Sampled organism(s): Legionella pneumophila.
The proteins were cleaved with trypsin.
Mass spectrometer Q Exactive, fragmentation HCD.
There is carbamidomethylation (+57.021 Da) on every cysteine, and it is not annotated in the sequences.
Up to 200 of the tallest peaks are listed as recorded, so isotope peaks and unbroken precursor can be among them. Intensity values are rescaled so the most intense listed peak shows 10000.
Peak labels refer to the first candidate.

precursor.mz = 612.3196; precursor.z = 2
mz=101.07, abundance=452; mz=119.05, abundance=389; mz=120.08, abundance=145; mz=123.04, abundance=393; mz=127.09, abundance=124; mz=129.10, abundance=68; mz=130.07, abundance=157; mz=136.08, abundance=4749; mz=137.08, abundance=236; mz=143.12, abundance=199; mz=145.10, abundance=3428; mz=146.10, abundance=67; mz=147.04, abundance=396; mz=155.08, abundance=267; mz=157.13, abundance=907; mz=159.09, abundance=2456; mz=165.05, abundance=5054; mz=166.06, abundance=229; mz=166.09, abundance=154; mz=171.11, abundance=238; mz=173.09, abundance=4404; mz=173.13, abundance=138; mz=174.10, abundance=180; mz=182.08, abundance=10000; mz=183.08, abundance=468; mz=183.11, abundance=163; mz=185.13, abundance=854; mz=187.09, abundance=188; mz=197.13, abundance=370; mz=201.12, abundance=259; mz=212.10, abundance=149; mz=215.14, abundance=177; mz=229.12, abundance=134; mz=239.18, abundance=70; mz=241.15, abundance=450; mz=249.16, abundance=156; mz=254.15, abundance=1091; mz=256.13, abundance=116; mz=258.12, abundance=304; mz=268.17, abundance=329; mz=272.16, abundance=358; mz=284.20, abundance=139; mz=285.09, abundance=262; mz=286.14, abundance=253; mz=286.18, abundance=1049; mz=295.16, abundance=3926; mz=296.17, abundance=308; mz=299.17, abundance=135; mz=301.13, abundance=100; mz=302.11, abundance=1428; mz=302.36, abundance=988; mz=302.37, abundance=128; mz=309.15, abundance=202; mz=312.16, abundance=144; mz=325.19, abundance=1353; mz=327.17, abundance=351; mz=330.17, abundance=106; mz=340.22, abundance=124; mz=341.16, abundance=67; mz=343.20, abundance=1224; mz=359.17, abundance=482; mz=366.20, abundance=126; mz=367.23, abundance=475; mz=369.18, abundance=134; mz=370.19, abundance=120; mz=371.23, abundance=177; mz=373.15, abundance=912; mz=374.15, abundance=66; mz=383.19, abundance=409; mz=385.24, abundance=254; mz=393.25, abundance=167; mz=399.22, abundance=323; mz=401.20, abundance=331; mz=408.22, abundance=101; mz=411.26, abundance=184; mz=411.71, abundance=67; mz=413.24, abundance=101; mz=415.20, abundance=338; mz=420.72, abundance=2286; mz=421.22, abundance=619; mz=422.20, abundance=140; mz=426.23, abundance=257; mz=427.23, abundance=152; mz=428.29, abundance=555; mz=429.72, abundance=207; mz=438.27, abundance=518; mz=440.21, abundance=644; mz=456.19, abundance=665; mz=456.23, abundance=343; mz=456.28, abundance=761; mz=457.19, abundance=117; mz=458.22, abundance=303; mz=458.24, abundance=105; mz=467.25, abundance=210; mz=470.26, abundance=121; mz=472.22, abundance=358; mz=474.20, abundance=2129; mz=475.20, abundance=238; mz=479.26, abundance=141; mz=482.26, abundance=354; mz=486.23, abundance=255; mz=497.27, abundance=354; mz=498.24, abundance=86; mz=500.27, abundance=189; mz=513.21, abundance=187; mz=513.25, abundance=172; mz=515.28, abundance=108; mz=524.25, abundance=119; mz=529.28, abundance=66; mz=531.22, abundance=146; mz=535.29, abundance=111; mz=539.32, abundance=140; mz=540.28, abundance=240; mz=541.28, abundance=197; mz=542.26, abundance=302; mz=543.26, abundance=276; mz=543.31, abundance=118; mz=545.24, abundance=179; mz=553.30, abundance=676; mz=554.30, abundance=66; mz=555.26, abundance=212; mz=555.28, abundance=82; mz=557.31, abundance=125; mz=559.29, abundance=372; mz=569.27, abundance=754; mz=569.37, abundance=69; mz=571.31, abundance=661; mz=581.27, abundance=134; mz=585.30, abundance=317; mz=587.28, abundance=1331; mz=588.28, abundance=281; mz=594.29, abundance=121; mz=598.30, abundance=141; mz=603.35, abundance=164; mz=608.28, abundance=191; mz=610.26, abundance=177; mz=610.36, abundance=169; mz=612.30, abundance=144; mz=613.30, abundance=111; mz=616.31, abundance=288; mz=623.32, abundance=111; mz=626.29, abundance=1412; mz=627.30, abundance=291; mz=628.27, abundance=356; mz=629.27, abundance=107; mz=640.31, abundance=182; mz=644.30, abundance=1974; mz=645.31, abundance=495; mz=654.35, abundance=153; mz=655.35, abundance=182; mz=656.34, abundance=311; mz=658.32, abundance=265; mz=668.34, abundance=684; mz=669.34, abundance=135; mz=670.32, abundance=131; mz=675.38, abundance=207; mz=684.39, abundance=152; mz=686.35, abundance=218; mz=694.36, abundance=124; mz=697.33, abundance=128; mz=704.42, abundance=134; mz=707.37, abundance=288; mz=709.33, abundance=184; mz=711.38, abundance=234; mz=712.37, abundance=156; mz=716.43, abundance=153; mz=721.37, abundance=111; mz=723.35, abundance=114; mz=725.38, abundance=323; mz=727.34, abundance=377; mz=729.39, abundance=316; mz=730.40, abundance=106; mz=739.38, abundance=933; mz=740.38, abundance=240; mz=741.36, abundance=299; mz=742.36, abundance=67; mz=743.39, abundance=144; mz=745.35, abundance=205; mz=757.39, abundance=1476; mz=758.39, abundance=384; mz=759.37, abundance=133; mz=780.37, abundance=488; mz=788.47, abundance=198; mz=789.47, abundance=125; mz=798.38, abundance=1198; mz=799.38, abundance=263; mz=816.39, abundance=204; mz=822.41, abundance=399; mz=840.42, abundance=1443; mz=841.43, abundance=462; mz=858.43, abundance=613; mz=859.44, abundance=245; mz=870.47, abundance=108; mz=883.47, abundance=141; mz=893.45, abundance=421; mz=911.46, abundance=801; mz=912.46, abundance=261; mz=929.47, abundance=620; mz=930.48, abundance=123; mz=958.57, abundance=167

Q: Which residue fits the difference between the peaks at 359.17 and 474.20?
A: Observed 115.03, residue mass 115.03, matched to aspartate (D).

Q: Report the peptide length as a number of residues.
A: 11 residues long.

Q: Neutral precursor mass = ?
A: 1222.625 Da, from (m/z − 1.00728) × 2.

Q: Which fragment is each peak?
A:
136.08: Imm-Y
137.08: Imm-Y+i
143.12: int IG-CO
145.10: a_2
146.10: a_2+i
155.08: b_2-H2O
157.13: int AL-CO
159.09: Imm-W
171.11: int IG
173.09: b_2
174.10: b_2+i
182.08: y_1
183.08: y_1+i
185.13: int AL
197.13: int IT-H2O
201.12: int DI-CO
215.14: int IT
229.12: int DI
254.15: int GIT-H2O
258.12: int AW
268.17: int ITA-H2O
272.16: int GIT
284.20: int IGI
286.14: int DIG
286.18: int ITA
295.16: y_2
296.17: y_2+i
302.11: int WD
341.16: b_3-H2O
343.20: int GITA
359.17: b_3
366.20: y_3
373.15: int AWD
374.15: int AWD+i
385.24: int IGIT
399.22: int DIGI
415.20: int WDI
456.19: b_4-H2O
457.19: b_4-H2O+i
467.25: y_4
472.22: int WDIG
474.20: b_4
475.20: b_4+i
486.23: int AWDI
559.29: a_5
569.27: b_5-H2O
587.28: b_5
588.28: b_5+i
616.31: a_6
626.29: b_6-H2O
627.30: b_6-H2O+i
644.30: b_6
645.31: b_6+i
729.39: a_7
730.40: a_7+i
739.38: b_7-H2O
740.38: b_7-H2O+i
757.39: b_7
758.39: b_7+i
840.42: b_8-H2O
841.43: b_8-H2O+i
858.43: b_8
859.44: b_8+i
911.46: b_9-H2O
912.46: b_9-H2O+i
929.47: b_9
930.48: b_9+i

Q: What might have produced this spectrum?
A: TAWDIGITALY [0.99]

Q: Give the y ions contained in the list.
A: y1, y2, y3 and y4.